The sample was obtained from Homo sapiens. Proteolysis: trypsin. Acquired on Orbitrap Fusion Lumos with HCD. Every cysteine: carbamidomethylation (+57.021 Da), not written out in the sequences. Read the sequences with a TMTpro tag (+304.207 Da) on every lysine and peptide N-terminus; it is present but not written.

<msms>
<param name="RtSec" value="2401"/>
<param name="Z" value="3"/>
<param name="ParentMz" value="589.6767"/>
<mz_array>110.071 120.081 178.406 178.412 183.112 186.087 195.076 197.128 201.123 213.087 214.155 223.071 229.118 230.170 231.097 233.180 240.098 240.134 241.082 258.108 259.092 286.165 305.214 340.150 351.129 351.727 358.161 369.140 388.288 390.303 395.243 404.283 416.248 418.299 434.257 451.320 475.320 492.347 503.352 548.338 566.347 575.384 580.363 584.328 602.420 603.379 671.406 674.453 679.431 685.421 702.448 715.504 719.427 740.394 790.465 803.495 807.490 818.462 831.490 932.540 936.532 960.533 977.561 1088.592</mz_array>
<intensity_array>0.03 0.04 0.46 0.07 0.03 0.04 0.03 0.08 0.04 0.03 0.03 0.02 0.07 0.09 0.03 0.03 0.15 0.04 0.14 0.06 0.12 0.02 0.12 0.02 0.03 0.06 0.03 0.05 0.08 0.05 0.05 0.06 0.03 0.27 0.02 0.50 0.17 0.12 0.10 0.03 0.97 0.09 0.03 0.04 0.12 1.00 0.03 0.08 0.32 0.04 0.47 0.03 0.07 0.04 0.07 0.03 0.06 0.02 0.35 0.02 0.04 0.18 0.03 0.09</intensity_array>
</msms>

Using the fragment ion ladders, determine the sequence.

Precursor neutral mass is 1766.008 Da (m/z 589.6767, charge state 3+).

From a start of water plus a proton (19.018), the y ions read from the C-terminal end:
y1 451.320: +432.302 = K(+304.21)
y2 566.347: +115.027 = D
y3 679.431: +113.084 = L/I
y4 807.490: +128.059 = Q
y5 936.532: +129.042 = E
Gap between the last y ion and the whole peptide (MH+): 830.48 = a gap, left open

The b-ion series, read from the N-terminus, with a start of 1.007 (one proton):
b1 418.299: +417.292 = L/I with the terminal +304.21
b2 475.320: +57.021 = G
b3 603.379: +128.059 = Q
b4 702.448: +99.069 = V
b5 831.490: +129.042 = E
b6 960.533: +129.043 = E
b7 1088.592: +128.059 = Q
From: last b ion; to: whole peptide (MH+ - H2O); difference: 660.41 = a gap, left open

matched_peptide = IGQVEEQIDK; calculated_mass = 1766.007 Da. The masses do not tell L from I, so that choice is not read from the ladders.

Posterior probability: 99%
Peak assignments: 186.09: internal GQ | 201.12: internal VE-CO | 229.12: internal VE | 231.10: internal EE-CO | 240.10: internal EQ-H2O | 241.08: internal EE-H2O | 258.11: internal EQ | 259.09: internal EE | 305.21: tag ion | 340.15: internal VEE-H2O | 358.16: internal VEE | 390.30: a1 | 395.24: y4-H2O(2+) | 418.30: b1 | 451.32: y1 | 475.32: b2 | 548.34: y2-H2O | 566.35: y2 | 575.38: a3 | 603.38: b3 | 674.45: a4 | 679.43: y3 | 685.42: b4-NH3 | 702.45: b4 | 790.47: y4-NH3 | 803.50: a5 | 807.49: y4 | 831.49: b5 | 932.54: a6 | 936.53: y5 | 960.53: b6 | 1088.59: b7